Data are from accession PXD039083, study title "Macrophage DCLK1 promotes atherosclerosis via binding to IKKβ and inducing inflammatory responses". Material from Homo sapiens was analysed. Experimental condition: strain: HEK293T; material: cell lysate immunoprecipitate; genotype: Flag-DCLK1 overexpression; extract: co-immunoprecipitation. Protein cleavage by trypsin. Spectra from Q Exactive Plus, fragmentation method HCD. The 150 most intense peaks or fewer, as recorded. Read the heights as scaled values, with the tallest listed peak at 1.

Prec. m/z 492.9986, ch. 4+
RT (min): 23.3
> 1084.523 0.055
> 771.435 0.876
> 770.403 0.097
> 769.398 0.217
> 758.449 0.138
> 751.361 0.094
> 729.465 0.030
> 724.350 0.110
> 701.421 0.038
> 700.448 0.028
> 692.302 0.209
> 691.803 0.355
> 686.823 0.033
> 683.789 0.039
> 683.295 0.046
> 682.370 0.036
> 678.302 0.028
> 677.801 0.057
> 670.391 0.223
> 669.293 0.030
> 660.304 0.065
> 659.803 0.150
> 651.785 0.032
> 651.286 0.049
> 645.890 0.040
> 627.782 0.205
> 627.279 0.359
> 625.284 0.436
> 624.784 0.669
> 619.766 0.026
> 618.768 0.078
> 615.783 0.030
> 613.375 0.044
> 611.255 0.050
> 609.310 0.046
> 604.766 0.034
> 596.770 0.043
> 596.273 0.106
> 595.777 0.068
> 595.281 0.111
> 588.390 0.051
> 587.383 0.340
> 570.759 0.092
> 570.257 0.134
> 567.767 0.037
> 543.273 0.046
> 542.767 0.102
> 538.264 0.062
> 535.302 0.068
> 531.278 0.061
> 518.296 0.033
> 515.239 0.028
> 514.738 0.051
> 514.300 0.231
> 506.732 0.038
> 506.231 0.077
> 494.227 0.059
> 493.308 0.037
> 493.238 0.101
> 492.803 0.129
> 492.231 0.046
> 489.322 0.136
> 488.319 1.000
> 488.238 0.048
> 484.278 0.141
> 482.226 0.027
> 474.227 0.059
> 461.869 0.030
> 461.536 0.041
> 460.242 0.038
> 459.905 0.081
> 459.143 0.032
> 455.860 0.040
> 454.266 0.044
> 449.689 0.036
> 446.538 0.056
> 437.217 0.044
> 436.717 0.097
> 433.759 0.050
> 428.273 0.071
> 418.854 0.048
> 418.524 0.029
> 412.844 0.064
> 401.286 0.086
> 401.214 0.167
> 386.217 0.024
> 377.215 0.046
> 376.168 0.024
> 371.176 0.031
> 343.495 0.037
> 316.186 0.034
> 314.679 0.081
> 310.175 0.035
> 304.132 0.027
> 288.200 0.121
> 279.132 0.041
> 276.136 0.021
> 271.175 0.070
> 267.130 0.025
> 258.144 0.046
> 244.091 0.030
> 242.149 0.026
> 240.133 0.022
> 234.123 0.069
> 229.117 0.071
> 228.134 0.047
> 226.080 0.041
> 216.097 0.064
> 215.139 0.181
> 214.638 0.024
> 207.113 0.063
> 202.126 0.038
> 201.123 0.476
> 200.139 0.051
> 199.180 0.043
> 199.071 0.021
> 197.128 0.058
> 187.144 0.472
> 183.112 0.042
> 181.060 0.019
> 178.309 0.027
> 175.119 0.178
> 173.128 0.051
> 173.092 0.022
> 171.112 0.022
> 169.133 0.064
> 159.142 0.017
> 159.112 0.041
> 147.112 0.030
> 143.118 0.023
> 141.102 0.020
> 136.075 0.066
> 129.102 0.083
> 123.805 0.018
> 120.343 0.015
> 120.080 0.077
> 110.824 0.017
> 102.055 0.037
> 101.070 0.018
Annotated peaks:
- 175.119: y1
- 288.200: y2
- 401.286: y3
- 488.319: y4
- 587.383: y5
- 376.168: b6^2+
- 449.689: b7^2+
- 506.231: b8^2+
- 570.257: b9^2+
- 627.279: b10^2+
- 418.524: b10^3+
- 691.803: b11^2+
- 461.536: b11^3+
- 271.175: y2-NH3
- 618.768: b10-NH3^2+
- 683.295: b11-NH3^2+
- 101.070: Q immonium
- 102.055: E immonium
- 461.869: b11^3+ isotope
- 489.322: y4 isotope
- 506.732: b8^2+ isotope
- 570.759: b9^2+ isotope
- 588.390: y5 isotope
- 627.782: b10^2+ isotope
- 692.302: b11^2+ isotope
Possible sequences:
  C(+39.99)RGKEHM(+15.99)IQNEVSILR, fair